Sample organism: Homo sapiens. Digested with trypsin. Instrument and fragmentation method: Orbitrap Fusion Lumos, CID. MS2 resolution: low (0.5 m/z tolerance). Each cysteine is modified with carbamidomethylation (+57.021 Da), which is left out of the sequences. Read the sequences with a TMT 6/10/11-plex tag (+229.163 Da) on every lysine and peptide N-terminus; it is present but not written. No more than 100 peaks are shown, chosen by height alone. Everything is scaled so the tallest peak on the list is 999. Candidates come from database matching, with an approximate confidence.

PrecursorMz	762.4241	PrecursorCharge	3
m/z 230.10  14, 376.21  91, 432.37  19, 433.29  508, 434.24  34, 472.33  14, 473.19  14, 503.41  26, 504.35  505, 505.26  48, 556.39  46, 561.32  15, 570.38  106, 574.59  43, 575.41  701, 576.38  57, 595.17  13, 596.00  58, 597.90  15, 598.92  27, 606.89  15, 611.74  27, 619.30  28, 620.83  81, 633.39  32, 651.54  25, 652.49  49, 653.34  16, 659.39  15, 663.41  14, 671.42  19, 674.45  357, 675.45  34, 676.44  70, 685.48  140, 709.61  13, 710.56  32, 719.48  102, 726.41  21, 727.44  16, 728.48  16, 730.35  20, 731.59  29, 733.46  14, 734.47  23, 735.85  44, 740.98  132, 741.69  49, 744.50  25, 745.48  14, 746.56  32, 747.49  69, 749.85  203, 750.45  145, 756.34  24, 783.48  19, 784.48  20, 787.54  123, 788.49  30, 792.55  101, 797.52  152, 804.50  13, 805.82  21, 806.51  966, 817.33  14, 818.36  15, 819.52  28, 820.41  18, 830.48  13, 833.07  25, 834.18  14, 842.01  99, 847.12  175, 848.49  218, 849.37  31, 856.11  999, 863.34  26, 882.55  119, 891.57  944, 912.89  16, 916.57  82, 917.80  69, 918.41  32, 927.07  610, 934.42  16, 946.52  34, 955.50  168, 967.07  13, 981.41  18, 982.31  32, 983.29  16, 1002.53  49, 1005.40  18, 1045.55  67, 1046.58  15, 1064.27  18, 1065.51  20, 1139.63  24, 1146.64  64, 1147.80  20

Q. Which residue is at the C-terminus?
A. That is lysine (K).

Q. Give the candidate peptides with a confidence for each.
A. ELFQTPGHTEELVAAGK (high)

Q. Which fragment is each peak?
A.
| m/z | ion |
|---|---|
| 856.11 | b13++ |
| 806.51 | b12++ |
| 891.57 | b14++ |
| 575.41 | y4+ |
| 927.07 | b15++ |
| 433.29 | y2+ |
| 504.35 | y3+ |
| 674.45 | y5+ |
| 848.49 | b5+ |
| 749.85 | b11++ |
| 847.12 | b13-H2O++ |
| 797.52 | b12-H2O++ |
| 685.48 | b10++ |
| 740.98 | b11-H2O++ |
| 787.54 | y6+ |
| 882.55 | b14-H2O++ |
| 570.38 | b8++ |
| 719.48 | y12++ or a4+ |
| 376.21 | y1+ |
| 916.57 | y7+ |
| 620.83 | b9++ |
| 747.49 | b4+ |
| 1045.55 | y8+ |
| 1146.64 | y9+ |
| 576.38 | y4+ isotope |
| 1002.53 | b7+ |
| 505.26 | y3+ isotope |
| 434.24 | y2+ isotope |
| 675.45 | y5+ isotope |
| 849.37 | b5+ isotope |
| 788.49 | y6+ isotope |
| 619.30 | b3+ |
| 1139.63 | b8+ |
| 1147.80 | y9+ isotope |
| 1046.58 | y8+ isotope |